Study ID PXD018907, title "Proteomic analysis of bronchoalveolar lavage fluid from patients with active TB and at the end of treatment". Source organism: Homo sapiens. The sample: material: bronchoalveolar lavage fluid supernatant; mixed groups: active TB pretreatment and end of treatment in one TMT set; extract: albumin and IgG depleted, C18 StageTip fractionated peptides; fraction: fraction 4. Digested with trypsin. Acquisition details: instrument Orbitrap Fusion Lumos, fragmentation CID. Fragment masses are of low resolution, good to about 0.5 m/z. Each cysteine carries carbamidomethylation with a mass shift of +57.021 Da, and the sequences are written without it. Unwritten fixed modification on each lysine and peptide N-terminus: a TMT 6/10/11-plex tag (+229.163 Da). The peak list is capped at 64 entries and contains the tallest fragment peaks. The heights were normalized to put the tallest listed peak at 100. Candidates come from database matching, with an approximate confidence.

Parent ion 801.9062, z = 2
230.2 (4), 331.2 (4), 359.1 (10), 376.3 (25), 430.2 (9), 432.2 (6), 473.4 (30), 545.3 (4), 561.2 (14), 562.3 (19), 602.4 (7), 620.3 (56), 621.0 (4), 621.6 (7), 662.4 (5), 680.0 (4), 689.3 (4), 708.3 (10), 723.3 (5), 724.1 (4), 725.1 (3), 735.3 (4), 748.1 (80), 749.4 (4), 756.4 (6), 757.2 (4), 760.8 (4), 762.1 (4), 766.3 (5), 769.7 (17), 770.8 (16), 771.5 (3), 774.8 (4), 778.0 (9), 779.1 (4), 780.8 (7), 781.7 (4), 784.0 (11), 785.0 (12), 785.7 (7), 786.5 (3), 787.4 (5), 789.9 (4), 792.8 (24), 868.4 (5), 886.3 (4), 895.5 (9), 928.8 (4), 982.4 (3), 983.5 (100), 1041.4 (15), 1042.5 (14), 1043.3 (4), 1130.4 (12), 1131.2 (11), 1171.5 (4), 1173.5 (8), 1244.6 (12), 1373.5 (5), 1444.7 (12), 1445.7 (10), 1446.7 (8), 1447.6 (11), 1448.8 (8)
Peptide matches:
1. EAMFCDFPK (prob. 99%)
PTMs: only the fixed ones | Formula: C67[13C]8H113N13[15N]2O19S2 | Monoisotopic mass: 1601.7988 Da | Precursor mass error: -0.6 ppm | Backbone bonds with an ion: 8 of 8 | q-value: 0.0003 | Neutral mass: 1601.798 Da | Cleavage: one end was not made by the enzyme | Residues whose order the peaks leave open: none
Fragment assignments: {"b6": 983.5, "y3": 620.3, "y2": 473.4, "y1": 376.3, "p-H2O²⁺": 792.8, "y6": 1042.5, "b3": 561.2, "y8": 1244.6, "b7": 1130.4, "b4": 708.3, "b1": 359.1, "y5": 895.5, "b2": 430.2, "y7": 1173.5, "y3-H2O": 602.4, "b5": 868.4, "y4": 735.3, "a1": 331.2}